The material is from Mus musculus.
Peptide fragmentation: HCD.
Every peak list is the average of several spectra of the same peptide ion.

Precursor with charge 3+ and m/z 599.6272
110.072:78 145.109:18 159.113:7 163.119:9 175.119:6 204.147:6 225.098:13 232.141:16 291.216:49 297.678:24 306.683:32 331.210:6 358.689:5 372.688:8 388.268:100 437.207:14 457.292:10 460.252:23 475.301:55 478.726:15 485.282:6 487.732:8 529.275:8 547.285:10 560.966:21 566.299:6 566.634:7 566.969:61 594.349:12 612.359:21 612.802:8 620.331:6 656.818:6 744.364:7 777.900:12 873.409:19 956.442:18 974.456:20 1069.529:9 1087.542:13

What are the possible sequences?
1) [iTRAQ4plex]-SVESAS[Phospho]GETLHSPK[iTRAQ4plex] [90%]
2) [iTRAQ4plex]-SVES[Phospho]ASGETLHSPK[iTRAQ4plex] [10%]
The fragments leave the site open.

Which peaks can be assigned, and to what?
110.072 [immonium H]; 145.109 [whole tag]; 204.147 [a1]; 225.098 [internal HS]; 232.141 [b1]; 291.216 [y1]; 297.678 [y4-18(2+)]; 306.683 [y4(2+)]; 331.210 [b2]; 388.268 [y2]; 457.292 [y3-18]; 460.252 [b3]; 475.301 [y3]; 529.275 [b4-18]; 547.285 [b4]; 566.969 [prec-98(3+)]; 594.349 [y4-18]; 612.359 [y4]; 612.802 [b11-98(2+)]; 620.331 [y11-98(2+)]; 744.364 [b7-98]; 873.409 [b8-98]; 974.456 [b9-98]; 1087.542 [b10-98]

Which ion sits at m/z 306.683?
m/z 306.683 represents y4(2+), namely the last 4 residues (HSPK), charge 2+.